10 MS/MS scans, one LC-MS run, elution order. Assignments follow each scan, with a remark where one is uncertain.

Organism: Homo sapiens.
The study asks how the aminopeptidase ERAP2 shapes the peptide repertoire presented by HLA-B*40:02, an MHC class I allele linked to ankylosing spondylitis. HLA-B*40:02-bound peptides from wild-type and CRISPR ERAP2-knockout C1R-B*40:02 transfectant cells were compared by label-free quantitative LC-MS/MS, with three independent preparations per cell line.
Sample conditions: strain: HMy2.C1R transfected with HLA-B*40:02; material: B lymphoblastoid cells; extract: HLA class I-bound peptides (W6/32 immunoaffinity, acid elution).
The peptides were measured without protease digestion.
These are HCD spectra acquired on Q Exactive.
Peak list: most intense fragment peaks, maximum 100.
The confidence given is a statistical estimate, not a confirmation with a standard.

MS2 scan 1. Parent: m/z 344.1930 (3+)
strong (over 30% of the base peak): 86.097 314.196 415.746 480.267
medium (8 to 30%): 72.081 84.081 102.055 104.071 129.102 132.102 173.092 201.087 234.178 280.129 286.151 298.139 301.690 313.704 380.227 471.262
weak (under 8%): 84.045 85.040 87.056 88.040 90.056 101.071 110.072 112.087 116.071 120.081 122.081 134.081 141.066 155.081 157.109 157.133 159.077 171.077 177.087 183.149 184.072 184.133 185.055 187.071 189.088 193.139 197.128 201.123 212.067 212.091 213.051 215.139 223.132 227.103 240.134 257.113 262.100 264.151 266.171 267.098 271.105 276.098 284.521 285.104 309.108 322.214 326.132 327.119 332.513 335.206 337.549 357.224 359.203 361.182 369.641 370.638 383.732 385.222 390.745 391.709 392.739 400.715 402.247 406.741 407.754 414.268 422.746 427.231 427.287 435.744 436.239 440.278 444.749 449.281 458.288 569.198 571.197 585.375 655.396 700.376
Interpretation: AEIDRRISA - 0.95
Modifications: none | Monoisotopic mass: 1029.5567 Da | Bonds covered: 6 of 8 | From protein: MAP3K12-binding inhibitory protein 1 (MBIP, Q9NS73) | Residues the ladder does not order: R5-I7
Fragment annotation: 86.10 [Imm-L/I]; 415.75 [y7++]; 480.27 [y8++]; 173.09 [a2]; 301.69 [y5++]; 102.06 [Imm-E]; 471.26 [b8++]; 201.09 [b2]; 84.05 [Imm-E-H2O]; 159.08 [y2-H2O]; 88.04 [Imm-D]; 359.20 [y6++]; 201.12 [IS internal]; 112.09 [Imm-R-NH3]; 700.38 [y6-NH3]; 177.09 [y2]; 90.06 [y1]; 385.22 [IDR internal]; 357.22 [RIS internal]; 406.74 [y7-H2O++]

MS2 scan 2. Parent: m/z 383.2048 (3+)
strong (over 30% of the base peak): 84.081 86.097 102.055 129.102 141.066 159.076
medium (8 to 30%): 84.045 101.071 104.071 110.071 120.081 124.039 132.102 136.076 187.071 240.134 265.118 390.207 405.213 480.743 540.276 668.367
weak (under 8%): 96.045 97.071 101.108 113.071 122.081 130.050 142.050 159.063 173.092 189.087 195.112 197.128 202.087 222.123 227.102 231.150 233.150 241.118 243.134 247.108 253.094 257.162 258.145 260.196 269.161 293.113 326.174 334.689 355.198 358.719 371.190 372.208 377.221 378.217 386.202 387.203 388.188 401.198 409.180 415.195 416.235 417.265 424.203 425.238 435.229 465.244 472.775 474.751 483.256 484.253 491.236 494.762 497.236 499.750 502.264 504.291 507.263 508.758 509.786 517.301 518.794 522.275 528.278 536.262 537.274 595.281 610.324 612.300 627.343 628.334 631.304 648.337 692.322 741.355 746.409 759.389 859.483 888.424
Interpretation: KEFPEKQEL - 0.99
Modifications: none | Monoisotopic mass: 1146.5921 Da | Bonds covered: 6 of 8 | From protein: Protein zer-1 homolog (ZER1, Q7Z7L7) | Residues the ladder does not order: K1-E2, Q7-E8
Fragment annotation: 86.10 [Imm-L/I]; 84.08 [Imm-K-NH3]; 102.06 [Imm-E]; 405.21 [b3]; 132.10 [y1]; 84.05 [Imm-E-H2O]; 240.13 [b2-H2O]; 120.08 [Imm-F]; 101.07 [Imm-Q]; 387.20 [b3-H2O]; 258.15 [b2]; 759.39 [b6]; 631.30 [b5]; 612.30 [PEKQE internal]; 517.30 [y4]; 502.26 [b4]; 101.11 [a1]; 388.19 [b3-NH3]; 435.23 [b7-H2O++]; 241.12 [b2-NH3]; 371.19 [y3-H2O]; 628.33 [y5-H2O]; 508.76 [b8++]; 372.21 [y6++]; 483.26 [PEKQ internal]; 484.25 [b4-H2O]; 499.75 [b8-H2O++]; 355.20 [PEK internal]; 243.13 [y2-H2O]; 377.22 [a3]; 386.20 [EKQ internal]

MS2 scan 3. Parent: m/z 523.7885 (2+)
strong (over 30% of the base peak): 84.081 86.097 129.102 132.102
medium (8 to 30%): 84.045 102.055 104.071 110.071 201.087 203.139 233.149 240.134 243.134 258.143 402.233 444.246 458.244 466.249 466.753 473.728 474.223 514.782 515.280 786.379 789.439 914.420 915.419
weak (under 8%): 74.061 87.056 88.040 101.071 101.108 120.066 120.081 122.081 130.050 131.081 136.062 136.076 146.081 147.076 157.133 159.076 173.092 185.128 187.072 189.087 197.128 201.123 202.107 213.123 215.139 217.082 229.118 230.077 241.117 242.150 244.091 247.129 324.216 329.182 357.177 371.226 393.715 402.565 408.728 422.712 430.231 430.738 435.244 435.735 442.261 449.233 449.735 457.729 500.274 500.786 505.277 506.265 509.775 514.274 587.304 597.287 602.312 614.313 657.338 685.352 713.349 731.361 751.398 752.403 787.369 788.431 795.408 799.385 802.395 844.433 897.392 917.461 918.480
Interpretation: KESEKELAL - 0.95
Modifications: none | Monoisotopic mass: 1045.5655 Da | Bonds covered: 7 of 8 | From protein: Cation-dependent mannose-6-phosphate receptor (M6PR, P20645) | Residues the ladder does not order: S3-E4
Fragment annotation: 86.10 [Imm-L/I]; 84.08 [Imm-K-NH3]; 132.10 [y1]; 240.13 [b2-H2O]; 515.28 [parent-NH3++]; 102.06 [Imm-E]; 514.78 [parent-H2O++]; 458.24 [b8++]; 203.14 [y2]; 84.05 [Imm-E-H2O]; 789.44 [y7]; 258.14 [b2]; 474.22 [b4]; 918.48 [y8]; 844.43 [b7]; 101.11 [a1]; 500.27 [EKEL internal]; 185.13 [y2-H2O]; 449.74 [b8-NH3++]; 449.23 [b8-H2O++]; 241.12 [b2-NH3]; 713.35 [b6-H2O]; 731.36 [b6]; 602.31 [b5]; 357.18 [b6-H2O++]

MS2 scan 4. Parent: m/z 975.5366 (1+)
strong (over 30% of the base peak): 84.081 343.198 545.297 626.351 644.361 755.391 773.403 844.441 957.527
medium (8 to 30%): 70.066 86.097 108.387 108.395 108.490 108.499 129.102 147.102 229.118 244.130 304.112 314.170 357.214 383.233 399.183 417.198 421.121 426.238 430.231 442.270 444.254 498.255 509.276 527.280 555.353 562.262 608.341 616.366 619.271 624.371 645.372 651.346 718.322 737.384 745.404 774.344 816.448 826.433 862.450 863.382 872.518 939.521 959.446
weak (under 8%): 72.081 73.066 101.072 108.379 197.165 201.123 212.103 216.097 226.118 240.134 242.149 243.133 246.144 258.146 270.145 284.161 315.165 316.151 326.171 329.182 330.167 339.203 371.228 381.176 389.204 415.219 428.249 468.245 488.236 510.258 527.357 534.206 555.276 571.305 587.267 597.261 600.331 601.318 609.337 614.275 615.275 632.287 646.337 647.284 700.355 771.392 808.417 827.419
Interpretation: KDLSTVEAL - 0.95
Modifications: none | Monoisotopic mass: 974.5284 Da | Bonds covered: 7 of 8 | From protein: Acidic leucine-rich nuclear phosphoprotein 32 family member E (ANP32E, Q9BTT0) | Residues the ladder does not order: K1-D2
Fragment annotation: 644.36 [b6]; 844.44 [b8]; 773.40 [b7]; 84.08 [Imm-K-NH3]; 957.53 [parent-H2O]; 626.35 [b6-H2O]; 755.39 [b7-H2O]; 545.30 [b5]; 357.21 [b3]; 826.43 [b8-H2O]; 616.37 [a6]; 86.10 [Imm-L/I]; 527.28 [b5-H2O]; 417.20 [DLST internal]; 444.25 [b4]; 244.13 [b2]; 426.24 [b4-H2O]; 816.45 [a8]; 314.17 [y3-H2O]; 72.08 [Imm-V]; 316.15 [DLS internal]; 601.32 [y6-H2O]; 330.17 [TVE internal]; 827.42 [b8-NH3]

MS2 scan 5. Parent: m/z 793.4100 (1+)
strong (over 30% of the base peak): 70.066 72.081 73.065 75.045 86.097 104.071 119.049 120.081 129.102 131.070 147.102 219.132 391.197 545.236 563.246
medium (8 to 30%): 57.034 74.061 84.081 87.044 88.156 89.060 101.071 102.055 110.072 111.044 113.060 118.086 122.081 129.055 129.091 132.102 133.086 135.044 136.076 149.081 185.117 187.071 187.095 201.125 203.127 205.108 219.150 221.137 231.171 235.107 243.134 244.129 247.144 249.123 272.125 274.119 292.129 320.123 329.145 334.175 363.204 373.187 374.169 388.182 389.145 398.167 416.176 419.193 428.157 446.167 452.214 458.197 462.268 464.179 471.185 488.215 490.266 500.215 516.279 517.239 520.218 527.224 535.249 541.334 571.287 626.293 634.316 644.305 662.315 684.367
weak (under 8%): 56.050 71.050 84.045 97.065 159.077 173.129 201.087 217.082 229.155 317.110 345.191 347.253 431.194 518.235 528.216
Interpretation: GDVGSFVL - 0.90
Modifications: none | Monoisotopic mass: 792.4018 Da | Bonds covered: 5 of 7 | From protein: 2-hydroxyacyl-CoA lyase 2 (ILVBL, A1L0T0) | Residues the ladder does not order: G1-V3
Fragment annotation: 86.10 [Imm-L/I]; 72.08 [Imm-V]; 120.08 [Imm-F]; 545.24 [b6-H2O]; 563.25 [b6]; 391.20 [VGSF internal]; 644.31 [b7-H2O]; 292.13 [GSF internal]; 662.32 [b7]; 132.10 [y1]; 274.12 [GSF-H2O internal]; 231.17 [y2]; 416.18 [b5]; 398.17 [b5-H2O]; 244.13 [a3]; 535.25 [a6]; 272.13 [b3]; 334.18 [SFV internal]; 329.15 [b4]; 634.32 [a7]; 388.18 [a5]

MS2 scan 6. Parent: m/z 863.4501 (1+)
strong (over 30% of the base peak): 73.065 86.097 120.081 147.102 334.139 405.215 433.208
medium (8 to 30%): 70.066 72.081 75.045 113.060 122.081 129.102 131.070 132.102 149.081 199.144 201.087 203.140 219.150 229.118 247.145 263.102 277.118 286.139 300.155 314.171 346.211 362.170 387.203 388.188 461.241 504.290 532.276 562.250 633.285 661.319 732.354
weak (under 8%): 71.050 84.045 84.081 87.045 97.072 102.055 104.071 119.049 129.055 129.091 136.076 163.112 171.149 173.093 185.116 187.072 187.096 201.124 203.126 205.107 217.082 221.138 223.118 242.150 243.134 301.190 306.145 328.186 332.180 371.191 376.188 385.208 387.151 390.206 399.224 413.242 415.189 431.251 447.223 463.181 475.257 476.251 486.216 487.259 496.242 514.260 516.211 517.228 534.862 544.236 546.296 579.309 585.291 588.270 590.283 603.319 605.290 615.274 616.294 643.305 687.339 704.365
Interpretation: ADFVVEAI - 0.90
Modifications: none | Monoisotopic mass: 862.4436 Da | Bonds covered: 6 of 7 | Residues the ladder does not order: A1-D2
Fragment annotation: 334.14 [b3]; 433.21 [b4]; 120.08 [Imm-F]; 86.10 [Imm-L/I]; 405.22 [a4]; 532.28 [b5]; 72.08 [Imm-V]; 300.16 [VEA internal]; 362.17 [DFV internal]; 661.32 [b6]; 461.24 [DFVV internal]; 132.10 [y1]; 203.14 [y2]; 732.35 [b7]; 314.17 [y3-H2O]; 346.21 [FVV internal]; 187.07 [b2]; 399.22 [VVEA internal]; 475.26 [FVVE internal]; 328.19 [VVE internal]; 431.25 [y4]; 514.26 [b5-H2O]; 413.24 [y4-H2O]; 643.31 [b6-H2O]; 102.06 [Imm-E]; 84.05 [Imm-E-H2O]; 306.15 [a3]; 704.37 [a7]; 332.18 [y3]

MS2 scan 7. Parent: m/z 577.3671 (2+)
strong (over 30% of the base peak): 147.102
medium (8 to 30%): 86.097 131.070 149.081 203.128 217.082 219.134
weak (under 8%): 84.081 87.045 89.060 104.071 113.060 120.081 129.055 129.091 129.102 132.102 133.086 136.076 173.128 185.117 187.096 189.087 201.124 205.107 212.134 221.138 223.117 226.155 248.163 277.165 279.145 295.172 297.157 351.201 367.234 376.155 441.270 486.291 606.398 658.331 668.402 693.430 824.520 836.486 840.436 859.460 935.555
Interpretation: no confident match

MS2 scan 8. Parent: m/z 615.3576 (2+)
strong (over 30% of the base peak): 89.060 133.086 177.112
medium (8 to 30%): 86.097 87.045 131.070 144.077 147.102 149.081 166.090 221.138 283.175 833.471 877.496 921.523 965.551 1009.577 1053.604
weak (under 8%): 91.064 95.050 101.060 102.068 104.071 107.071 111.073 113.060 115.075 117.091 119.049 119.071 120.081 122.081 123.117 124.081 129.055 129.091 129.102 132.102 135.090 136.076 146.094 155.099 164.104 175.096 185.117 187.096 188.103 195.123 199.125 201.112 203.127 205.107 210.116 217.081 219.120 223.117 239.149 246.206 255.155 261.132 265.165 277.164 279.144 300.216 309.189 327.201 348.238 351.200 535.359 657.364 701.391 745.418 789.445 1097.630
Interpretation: not identified

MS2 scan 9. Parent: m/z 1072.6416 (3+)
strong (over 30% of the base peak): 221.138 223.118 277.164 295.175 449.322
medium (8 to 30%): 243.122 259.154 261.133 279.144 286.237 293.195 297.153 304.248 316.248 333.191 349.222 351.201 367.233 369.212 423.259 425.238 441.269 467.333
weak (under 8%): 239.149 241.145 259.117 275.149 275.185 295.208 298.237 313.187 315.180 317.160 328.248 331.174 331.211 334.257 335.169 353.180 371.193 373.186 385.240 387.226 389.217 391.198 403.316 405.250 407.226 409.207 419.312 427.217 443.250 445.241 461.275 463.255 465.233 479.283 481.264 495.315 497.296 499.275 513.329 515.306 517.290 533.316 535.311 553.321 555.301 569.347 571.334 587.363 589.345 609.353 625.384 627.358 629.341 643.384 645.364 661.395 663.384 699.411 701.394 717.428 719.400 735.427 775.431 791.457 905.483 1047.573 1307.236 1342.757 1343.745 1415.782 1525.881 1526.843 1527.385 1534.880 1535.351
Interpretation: no reliable match

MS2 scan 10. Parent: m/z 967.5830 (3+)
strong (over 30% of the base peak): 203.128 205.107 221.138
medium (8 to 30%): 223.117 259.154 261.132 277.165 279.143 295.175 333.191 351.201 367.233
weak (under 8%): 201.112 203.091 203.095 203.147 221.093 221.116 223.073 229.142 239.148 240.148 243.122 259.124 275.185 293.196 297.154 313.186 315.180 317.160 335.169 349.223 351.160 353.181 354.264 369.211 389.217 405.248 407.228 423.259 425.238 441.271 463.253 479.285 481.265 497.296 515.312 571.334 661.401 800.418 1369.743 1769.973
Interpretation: none found